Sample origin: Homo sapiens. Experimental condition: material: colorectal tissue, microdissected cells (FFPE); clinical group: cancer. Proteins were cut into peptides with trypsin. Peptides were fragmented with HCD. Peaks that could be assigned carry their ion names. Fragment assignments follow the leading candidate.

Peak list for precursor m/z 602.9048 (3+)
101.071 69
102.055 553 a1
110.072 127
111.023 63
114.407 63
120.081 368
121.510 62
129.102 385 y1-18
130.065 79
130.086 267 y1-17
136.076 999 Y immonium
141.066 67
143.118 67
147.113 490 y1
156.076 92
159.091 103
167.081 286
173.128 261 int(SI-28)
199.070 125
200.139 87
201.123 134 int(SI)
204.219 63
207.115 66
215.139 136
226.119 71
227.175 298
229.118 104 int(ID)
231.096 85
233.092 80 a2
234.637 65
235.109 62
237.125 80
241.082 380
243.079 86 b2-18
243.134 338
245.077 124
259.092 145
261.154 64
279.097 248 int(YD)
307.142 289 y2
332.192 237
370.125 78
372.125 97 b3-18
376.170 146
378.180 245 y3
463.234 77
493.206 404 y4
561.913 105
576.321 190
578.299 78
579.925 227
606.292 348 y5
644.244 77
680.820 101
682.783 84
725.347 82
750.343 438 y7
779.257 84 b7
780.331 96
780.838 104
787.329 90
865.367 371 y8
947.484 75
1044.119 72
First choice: EMEC(cam)AGTYDGSIDAC(cam)K
Confidence: confident, 98%
PTMs: carbamidomethylation on C4 and carbamidomethylation on C15
Error: +1.1 ppm
Explained intensity: 51%
Species: Homo sapiens
Residues whose order the peaks leave open: E1-T7, G10-S11